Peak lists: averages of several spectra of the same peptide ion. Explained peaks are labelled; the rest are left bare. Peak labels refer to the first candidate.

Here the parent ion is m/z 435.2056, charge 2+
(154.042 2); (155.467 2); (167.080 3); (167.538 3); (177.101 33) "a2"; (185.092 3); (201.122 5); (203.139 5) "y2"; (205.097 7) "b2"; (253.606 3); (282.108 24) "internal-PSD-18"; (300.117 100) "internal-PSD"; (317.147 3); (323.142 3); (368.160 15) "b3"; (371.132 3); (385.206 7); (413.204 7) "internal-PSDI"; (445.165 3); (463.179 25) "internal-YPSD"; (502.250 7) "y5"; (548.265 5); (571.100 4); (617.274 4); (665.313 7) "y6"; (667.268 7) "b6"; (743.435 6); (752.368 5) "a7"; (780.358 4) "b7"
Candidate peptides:
1. GFYPSDIA (99%)
Mods: none; Intensity explained: 80%; Order not fixed by the main ion series: G1-F2, P4-D6

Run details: The technique used to fragment the peptides was HCD.